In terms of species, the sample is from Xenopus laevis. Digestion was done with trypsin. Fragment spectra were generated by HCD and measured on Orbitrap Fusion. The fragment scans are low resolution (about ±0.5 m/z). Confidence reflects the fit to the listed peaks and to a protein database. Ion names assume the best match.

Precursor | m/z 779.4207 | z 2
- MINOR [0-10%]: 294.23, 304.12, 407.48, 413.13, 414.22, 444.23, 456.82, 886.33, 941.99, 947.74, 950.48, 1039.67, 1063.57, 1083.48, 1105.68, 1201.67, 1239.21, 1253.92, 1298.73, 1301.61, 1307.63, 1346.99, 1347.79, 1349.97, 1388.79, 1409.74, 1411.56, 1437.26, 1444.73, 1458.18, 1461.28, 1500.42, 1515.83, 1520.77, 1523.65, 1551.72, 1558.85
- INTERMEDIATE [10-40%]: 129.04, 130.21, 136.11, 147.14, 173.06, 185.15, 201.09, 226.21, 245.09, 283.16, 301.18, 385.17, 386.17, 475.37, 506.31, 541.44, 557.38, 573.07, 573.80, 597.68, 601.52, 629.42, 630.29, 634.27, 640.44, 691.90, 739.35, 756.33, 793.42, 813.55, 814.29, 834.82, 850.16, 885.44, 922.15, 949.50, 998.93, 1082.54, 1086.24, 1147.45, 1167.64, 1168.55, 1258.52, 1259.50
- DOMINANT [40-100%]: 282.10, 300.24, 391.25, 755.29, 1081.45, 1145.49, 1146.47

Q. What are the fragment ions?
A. 282.10: b3-H2O, 1145.49: y9, 391.25: y3, 1146.47: y9 13C, 300.24: b3, 129.04: y1-H2O, 201.09: b2, 147.14: y1, 949.50: y7, 1167.64: b10, 173.06: a2, 506.31: y4, 634.27: y5, 1168.55: b10 13C, 475.37: y7^2, 950.48: y7 13C, 294.23: y2, 1444.73: y12

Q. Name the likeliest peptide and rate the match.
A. LSVLPVWEKDPM(ox)K
Confidence in the match: high